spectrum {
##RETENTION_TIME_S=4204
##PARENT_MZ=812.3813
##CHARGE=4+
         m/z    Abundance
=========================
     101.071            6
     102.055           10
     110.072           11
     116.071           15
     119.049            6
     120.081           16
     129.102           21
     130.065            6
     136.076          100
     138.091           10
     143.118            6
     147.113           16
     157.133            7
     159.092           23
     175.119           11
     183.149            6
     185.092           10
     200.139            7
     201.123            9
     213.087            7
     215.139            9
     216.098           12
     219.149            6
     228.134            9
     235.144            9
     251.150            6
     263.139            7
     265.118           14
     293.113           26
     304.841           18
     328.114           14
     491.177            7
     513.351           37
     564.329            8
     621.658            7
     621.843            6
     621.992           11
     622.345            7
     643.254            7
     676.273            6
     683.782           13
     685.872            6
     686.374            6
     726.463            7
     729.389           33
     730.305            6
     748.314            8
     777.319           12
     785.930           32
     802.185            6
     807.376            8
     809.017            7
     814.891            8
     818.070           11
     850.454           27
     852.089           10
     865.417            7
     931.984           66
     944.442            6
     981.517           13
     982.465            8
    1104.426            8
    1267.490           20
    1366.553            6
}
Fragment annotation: immonium Y at 136.076; y16++ at 931.984; y4 at 513.351; y13++ at 729.389; y14++ at 785.930; y15++ at 850.454; internal YE at 293.113; immonium W at 159.092; y1-H2O at 129.102; b10-H2O at 1267.490; y1 at 147.113; internal PDD at 328.114; internal TY at 265.118; y17++ at 981.517; internal SQ at 216.098; b6-H2O at 777.319; y21+++ at 818.070; y16+++ iso1 at 621.992; internal PD-CO at 185.092; immonium E at 102.055; internal YV-CO at 235.144; internal IS at 201.123; b9-H2O at 1104.426; y10++ at 564.329; internal PD at 213.087; y6 at 726.463; internal YV at 263.139; internal PDDY at 491.177; y3-NH3++ at 200.139; y16+++ at 621.658; y11++ iso1 at 622.345; b5-H2O at 676.273; y12++ iso1 at 686.374; y12++ at 685.872; y11++ at 621.843; b11-H2O at 1366.553; immonium Q at 101.071
Proposed sequence: WDQTYTPDDYVYEISQDNSLSNVPLRK (confidence 0.90)
Modifications: none; Molecular formula: C144H212N36O50; Calculated monoisotopic mass: 3245.5153 Da; Share of listed intensity explained: 73%; Cleavages seen: 12 of 26; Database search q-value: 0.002; Residues the ladder does not order: W1-T6, P7-Y10, N18-S21, N22-V23, P24-R26

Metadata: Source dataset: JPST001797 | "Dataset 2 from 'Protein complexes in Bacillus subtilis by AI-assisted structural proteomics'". Organism of origin: Bacillus subtilis subsp. subtilis str. 168. Whole-cell crosslinking mass spectrometry maps protein-protein interactions in Bacillus subtilis. Cells were crosslinked in suspension with the cleavable crosslinker DSSO, lysed, and this dataset covers the cell debris (insoluble) proteome, digested, enriched and fractionated by strong cation exchange and peptide size exclusion chromatography. Interactions were used to validate AlphaFold-Multimer structural models. Sample conditions: strain: 168; material: cell debris (insoluble fraction); treatment: in-cell crosslinking with DSSO; fraction: SCX 09. Digestion: trypsin. Mass spectrometer used: Q Exactive HF.